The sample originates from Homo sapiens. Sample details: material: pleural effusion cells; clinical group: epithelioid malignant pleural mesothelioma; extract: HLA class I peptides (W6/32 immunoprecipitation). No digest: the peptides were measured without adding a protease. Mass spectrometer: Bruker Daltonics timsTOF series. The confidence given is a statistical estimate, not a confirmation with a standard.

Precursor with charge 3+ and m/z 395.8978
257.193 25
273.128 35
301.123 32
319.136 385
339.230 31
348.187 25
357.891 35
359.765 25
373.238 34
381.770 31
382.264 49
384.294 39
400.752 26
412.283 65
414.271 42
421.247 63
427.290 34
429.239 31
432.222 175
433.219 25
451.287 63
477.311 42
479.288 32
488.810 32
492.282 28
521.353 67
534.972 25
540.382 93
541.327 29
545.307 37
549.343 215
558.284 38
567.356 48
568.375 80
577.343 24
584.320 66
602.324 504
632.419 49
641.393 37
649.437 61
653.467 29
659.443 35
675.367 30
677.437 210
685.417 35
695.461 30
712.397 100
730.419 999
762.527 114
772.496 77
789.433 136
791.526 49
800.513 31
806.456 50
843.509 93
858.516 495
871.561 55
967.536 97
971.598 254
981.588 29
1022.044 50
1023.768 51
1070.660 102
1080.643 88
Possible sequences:
1) DVIKKGLIHY (0.90)
Chemical formula: C56H92N14O14 | Calculated mass: 1184.6917 Da | Mass error: -17.0 ppm | Residues the ladder does not order: H9-Y10
Annotated peaks: y2 (319.14), y3 (432.22), y4 (545.31), y5 (602.32), y6 (730.42), y7 (858.52), y8 (971.60), y9 (1070.66), b6 (641.39), y2-H2O (301.12), y7-NH3 2+ (421.25), b5-NH3 (567.36), int(KK) (257.19), int(KGLI) (412.28), y3 M+1 (433.22)